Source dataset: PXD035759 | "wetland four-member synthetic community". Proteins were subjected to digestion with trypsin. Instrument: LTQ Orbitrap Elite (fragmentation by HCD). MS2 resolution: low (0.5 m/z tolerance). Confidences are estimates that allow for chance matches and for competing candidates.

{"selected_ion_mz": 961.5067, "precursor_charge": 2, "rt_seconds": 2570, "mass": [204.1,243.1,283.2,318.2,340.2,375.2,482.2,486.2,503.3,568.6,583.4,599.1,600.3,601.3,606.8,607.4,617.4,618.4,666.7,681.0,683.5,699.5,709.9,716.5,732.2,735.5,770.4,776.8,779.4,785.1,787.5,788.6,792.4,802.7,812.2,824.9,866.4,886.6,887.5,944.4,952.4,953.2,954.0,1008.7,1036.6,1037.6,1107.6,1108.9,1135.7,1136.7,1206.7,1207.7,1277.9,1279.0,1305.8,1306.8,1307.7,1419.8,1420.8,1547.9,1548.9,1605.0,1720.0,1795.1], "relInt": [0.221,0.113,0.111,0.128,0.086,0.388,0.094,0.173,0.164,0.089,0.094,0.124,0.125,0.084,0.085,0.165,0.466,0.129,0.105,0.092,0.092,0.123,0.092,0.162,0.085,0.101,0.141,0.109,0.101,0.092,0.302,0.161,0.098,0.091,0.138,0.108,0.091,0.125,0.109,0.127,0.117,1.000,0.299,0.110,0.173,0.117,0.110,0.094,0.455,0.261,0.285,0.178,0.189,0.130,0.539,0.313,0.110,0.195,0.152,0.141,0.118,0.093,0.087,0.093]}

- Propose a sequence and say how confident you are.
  {"(pyro)-QLEQLDRGIVAVNQGNGK": 0.99}

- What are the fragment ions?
  y2 = 204.1, y3 = 318.2, y4 = 375.2, b4 = 482.2, y5-NH3 = 486.2, y5 = 503.3, b10^2 = 568.6, y6-NH3 = 600.3, y6 = 617.4, y6 13C = 618.4, y7 = 716.5, y8-NH3 = 770.4, y15^2 = 785.1, y8 = 787.5, y8 13C = 788.6, b7 = 866.4, y9 = 886.6, p-H2O^2 = 952.4, b9 = 1036.6, b9 13C = 1037.6, b10 = 1135.7, b10 13C = 1136.7, b11 = 1206.7, b11 13C = 1207.7, b12 = 1305.8, b12 13C = 1306.8, b13 = 1419.8, b13 13C = 1420.8, b14 = 1547.9, b14 13C = 1548.9, b15 = 1605.0

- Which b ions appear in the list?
  b4, b7, b9, b10, b11, b12, b13, b14 and b15.

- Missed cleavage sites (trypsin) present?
  1 in total, after R7.